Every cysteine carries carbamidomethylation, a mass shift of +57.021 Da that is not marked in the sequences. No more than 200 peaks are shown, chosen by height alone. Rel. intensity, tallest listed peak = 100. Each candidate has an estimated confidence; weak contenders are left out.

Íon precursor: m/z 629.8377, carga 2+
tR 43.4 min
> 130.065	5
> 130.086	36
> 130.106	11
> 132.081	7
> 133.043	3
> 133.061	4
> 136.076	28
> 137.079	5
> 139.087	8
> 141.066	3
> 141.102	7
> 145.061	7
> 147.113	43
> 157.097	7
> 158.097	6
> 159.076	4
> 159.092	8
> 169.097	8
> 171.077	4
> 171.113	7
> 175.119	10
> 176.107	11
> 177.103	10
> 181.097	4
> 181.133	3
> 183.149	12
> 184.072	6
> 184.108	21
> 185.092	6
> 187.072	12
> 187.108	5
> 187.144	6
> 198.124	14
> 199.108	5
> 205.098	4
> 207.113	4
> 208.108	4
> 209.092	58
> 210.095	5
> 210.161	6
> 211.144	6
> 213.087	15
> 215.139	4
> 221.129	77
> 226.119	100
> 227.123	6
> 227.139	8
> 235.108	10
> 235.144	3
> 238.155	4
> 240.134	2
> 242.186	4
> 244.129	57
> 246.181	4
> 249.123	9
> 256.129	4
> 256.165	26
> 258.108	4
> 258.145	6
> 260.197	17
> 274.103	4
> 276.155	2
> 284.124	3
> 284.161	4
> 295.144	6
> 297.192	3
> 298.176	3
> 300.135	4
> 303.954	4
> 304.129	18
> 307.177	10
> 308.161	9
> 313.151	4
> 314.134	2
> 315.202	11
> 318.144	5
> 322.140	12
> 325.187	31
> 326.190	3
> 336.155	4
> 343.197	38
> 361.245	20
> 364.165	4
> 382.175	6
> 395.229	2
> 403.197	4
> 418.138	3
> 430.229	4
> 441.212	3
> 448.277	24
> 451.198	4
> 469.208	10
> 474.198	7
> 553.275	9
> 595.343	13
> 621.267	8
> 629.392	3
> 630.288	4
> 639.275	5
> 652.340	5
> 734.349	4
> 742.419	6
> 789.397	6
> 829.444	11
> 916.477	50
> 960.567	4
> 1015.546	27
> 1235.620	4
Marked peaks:
130.086 → y1-NH3
147.113 → y1
169.097 → int VS-H2O
187.108 → int VS
187.144 → int TL-CO
207.113 → int SF-CO
215.139 → int TL
226.119 → b2-H2O
227.123 → b2-H2O iso1
235.108 → int SF
242.186 → y2-H2O
244.129 → b2
260.197 → y2
295.144 → int FF
298.176 → y5^2
304.129 → int SSF-H2O
315.202 → a3
318.144 → int FST-H2O
322.140 → int SSF
325.187 → b3-H2O
326.190 → b3-H2O iso1
336.155 → int FST
343.197 → b3
361.245 → y3
364.165 → int SFF-H2O
382.175 → int SFF
430.229 → b4
448.277 → y4
469.208 → int SSFF
595.343 → y5
742.419 → y6
829.444 → y7
916.477 → y8
1015.546 → y9
Peptide candidates:
- DKVSSFFSTLK | almost certain, 99%
Elemental formula: C58H91N13O18
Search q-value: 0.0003
Taxon: Equus caballus
Precursor neutral mass: 1257.661 Da

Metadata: The sample was obtained from Equus caballus. The sample: material: synovial fluid; health: healthy; collection: post mortem, abattoir; extract: ProteoMiner low-abundance protein enrichment, on-bead tryptic digest. Peptides were produced with trypsin as the protease. The data come from Q Exactive.